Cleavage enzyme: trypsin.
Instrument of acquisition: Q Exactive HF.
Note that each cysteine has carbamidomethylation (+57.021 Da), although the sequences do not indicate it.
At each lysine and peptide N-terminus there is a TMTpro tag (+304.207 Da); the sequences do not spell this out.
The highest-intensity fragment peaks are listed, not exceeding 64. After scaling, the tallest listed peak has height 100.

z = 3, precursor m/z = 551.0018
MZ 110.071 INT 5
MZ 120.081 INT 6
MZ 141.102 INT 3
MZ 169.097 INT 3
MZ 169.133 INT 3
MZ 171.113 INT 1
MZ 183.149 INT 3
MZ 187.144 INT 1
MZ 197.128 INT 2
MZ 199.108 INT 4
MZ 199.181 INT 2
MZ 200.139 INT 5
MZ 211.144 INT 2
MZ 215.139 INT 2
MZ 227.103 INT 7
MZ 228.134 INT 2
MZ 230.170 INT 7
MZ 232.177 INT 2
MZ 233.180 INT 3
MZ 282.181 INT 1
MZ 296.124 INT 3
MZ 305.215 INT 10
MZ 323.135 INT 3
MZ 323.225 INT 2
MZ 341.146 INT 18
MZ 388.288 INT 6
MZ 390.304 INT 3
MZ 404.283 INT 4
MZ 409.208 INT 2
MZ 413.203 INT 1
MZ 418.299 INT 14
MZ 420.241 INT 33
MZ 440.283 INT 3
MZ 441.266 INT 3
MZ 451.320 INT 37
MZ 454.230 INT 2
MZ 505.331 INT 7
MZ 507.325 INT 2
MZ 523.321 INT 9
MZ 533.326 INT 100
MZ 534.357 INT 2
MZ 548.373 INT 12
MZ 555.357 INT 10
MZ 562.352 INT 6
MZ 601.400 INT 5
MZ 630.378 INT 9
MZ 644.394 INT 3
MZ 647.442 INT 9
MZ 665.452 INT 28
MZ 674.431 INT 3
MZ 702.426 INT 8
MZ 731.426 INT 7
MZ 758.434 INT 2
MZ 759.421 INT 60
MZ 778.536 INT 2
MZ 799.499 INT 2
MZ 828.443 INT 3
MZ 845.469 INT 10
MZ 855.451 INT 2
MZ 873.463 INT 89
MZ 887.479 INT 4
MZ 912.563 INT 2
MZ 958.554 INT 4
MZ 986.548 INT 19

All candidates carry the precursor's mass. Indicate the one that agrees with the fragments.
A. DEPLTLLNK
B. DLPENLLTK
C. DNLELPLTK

B. Matched ions (b and y): 3 for A, 9 for B and 4 for C.

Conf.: confident
What each peak is: 183.15: internal-LP-CO, 187.14: internal-LT-CO, 197.13: internal-LT-H2O, 199.11: internal-PE-CO, 200.14: internal-NL-CO, 211.14: internal-LP, 215.14: internal-LT, 227.10: internal-PE, 228.13: internal-NL, 305.22: cleaved tag, 323.14: internal-PEN-H2O, 341.15: internal-PEN, 420.24: b1, 451.32: y1, 454.23: internal-LPEN, 505.33: a2, 533.33: b2, 534.36: y2-H2O, 630.38: b3, 647.44: y3-H2O, 665.45: y3, 731.43: a4, 759.42: b4, 778.54: y4, 845.47: a5, 855.45: b5-H2O, 873.46: b5, 958.55: a6, 986.55: b6